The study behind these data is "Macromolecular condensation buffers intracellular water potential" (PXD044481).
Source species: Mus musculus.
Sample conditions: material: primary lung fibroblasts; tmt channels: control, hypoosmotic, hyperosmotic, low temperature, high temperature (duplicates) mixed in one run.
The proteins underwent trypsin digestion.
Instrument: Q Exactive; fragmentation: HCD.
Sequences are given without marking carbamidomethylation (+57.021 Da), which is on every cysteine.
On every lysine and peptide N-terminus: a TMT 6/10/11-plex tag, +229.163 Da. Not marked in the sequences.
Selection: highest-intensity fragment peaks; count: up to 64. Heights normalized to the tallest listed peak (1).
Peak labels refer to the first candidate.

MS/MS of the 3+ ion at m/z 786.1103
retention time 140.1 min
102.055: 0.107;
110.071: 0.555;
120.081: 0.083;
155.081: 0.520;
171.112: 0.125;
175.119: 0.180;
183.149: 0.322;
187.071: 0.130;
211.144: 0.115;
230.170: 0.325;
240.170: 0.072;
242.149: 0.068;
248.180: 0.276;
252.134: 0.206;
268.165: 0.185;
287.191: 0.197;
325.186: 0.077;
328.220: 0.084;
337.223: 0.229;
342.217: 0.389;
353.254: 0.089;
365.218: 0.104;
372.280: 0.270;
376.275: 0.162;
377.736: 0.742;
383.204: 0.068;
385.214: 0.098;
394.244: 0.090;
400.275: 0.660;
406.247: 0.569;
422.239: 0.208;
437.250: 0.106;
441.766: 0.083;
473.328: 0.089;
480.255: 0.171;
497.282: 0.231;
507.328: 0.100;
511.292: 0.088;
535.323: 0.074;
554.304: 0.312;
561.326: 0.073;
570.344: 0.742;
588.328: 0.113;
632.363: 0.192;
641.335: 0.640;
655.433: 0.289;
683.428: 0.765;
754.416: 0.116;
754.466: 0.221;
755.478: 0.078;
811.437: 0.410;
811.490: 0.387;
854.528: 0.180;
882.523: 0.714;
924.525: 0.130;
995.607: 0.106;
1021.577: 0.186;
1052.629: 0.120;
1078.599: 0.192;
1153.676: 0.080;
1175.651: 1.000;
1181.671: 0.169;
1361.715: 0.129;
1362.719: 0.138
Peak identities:
102.06: immonium E
155.08: internal-PG
171.11: internal-GI
175.12: y1
183.15: internal-PL-CO
187.07: internal-GE
211.14: internal-PL
230.17: cleaved tag
242.15: internal-GIA
252.13: internal-PGP
268.17: internal-GPL
287.19: b1
325.19: internal-GPLG
365.22: internal-PGPL
372.28: a2
383.20: y4-NH3
400.28: b2
422.24: internal-PGPLG
480.26: y5-NH3
497.28: y5
511.29: y11^2
535.32: internal-PGPLGI
554.30: y6
570.34: b4
588.33: y13^2
641.34: y7
655.43: a5
683.43: b5
754.42: y8
754.47: b6
811.44: y9
811.49: b7
854.53: a8
882.52: b8
924.53: y10
995.61: b9
1021.58: y11
1052.63: b10
1078.60: y12
1153.68: a11
1175.65: y13
1181.67: b11
1361.72: y15
1362.72: y15 iso1
Likeliest peptide: GLP[+15.9949]GIAGALGEPGPLGISGPPGAR
Estimated confidence: 75%